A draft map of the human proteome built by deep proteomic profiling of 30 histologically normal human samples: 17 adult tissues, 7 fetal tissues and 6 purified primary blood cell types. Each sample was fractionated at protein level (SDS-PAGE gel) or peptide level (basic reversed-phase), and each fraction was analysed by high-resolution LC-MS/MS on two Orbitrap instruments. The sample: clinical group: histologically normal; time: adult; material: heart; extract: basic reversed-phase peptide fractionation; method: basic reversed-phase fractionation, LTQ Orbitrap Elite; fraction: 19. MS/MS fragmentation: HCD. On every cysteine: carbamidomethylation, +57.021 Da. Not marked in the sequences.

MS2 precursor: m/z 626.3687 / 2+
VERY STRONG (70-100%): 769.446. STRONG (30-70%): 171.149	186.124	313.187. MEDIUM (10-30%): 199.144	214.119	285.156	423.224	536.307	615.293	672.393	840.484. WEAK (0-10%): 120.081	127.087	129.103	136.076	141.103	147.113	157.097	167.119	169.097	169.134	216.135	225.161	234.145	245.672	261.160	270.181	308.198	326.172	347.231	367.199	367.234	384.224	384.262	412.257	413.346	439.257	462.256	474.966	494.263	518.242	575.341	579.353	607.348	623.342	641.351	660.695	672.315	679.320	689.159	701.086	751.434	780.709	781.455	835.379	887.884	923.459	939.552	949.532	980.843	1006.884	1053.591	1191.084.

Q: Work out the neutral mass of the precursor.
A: 1250.723 Da; that is (m/z − 1.00728) times 2.

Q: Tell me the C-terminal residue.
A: It is lysine (K).

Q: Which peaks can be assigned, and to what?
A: 147.113 -> y1 +K; 234.145 -> y2 +S; 347.231 -> y3 +L; 462.256 -> y4 +D; 575.341 -> y5 +L; 672.393 -> y6 +P; 769.446 -> y7 +P; 840.484 -> y8 +A; 939.552 -> y9 +V; 1053.591 -> y10 +N; 199.144 -> b2 +VV; 313.187 -> b3 +N; 412.257 -> b4 +V; 129.103 -> y1-H2O; 216.135 -> y2-H2O; 751.434 -> y7-H2O; 171.149 -> a2; 384.262 -> a4; 141.103 -> AP-CO internal; 169.097 -> AP internal; 186.124 -> VN-CO internal; 214.119 -> VN internal; 285.156 -> NVA internal; 308.198 -> PPL internal; 326.172 -> PLD internal; 384.224 -> VNVA internal; 423.224 -> PPLD internal; 439.257 -> PLDL internal; 536.307 -> PPLDL internal; 623.342 -> PPLDLS internal

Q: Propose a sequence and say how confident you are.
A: VVNVAPPLDLSK
Certainty: confident, 99%

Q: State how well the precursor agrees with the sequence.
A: Expected m/z 626.3690; deviation -0.5 ppm.

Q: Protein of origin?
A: Filamin-C (FLNC, Q14315), residues 957 to 968.

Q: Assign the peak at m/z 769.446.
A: The ion y7 accounts for m/z 769.446: the last 7 residues (PPLDLSK), charge 1+.